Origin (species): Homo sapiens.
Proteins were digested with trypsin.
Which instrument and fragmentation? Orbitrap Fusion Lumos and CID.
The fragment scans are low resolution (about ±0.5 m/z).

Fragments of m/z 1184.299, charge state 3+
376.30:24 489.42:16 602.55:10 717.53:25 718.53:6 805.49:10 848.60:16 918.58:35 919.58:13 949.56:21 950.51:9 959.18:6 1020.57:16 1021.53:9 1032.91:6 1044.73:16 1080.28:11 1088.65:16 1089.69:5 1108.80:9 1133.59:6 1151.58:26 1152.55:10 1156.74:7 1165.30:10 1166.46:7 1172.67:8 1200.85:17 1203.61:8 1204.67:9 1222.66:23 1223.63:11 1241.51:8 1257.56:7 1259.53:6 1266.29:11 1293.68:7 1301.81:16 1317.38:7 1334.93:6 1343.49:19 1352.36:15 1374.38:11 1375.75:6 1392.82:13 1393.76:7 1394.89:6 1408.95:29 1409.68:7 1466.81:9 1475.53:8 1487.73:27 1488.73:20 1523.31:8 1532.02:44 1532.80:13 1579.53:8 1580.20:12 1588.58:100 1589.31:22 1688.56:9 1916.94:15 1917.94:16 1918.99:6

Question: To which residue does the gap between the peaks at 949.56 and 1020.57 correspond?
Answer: The distance between the peaks is 71.01, which fits the residue mass of alanine (A), 71.04.

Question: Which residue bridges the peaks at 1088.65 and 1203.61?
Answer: The observed gap, 114.96, agrees with the residue mass of aspartate (D), 115.03.

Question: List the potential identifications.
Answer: (tmt)-ANLNYIGLDGNIGC(cam)LVNGAGLAMATMDIIK(tmt)
How sure: 0.99
Competing matches: none in contention

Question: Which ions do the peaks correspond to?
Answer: 376.30 [y1] | 489.42 [y2] | 602.55 [y3 or b9^2] | 717.53 [y4] | 718.53 [y4+i] | 805.49 [b5] | 848.60 [y5] | 918.58 [b6] | 919.58 [b6+i] | 949.56 [y6] | 950.51 [y6+i] | 959.18 [b16^2] | 1020.57 [y7] | 1021.53 [y7+i] | 1032.91 [y18^2] | 1044.73 [b18^2] | 1080.28 [b19^2 or y19-18^2] | 1088.65 [b8] | 1089.69 [b8+i] | 1108.80 [b20^2] | 1133.59 [y8-18] | 1151.58 [y8] | 1152.55 [y8+i] | 1165.30 [b21^2] | 1200.85 [b22^2] | 1203.61 [b9] | 1204.67 [y9-18] | 1222.66 [y9] | 1223.63 [y9+i] | 1266.29 [b23^2] | 1301.81 [b24^2] | 1317.38 [y24^2] | 1343.49 [b25-18^2] | 1352.36 [b25^2] | 1375.75 [y11-17] | 1392.82 [y11] | 1393.76 [y11+i] | 1408.95 [b26-18^2] | 1475.53 [b27^2] | 1487.73 [b12] | 1488.73 [b12+i] | 1532.02 [b28^2] | 1579.53 [b29-18^2] | 1588.58 [b29^2] | 1916.94 [b16] | 1917.94 [b16+i]

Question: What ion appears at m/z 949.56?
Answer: The peak at m/z 949.56 is y6: the last 6 residues (TMDIIK), charge 1+.

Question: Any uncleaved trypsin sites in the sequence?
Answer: No.

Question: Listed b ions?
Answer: b5, b6, b8, b9, b12, b16, b18, b20, b21, b22, b23, b24, b25, b27, b28 and b29.

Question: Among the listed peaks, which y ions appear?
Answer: y1, y2, y4, y5, y6, y7, y8, y9, y11, y18 and y24.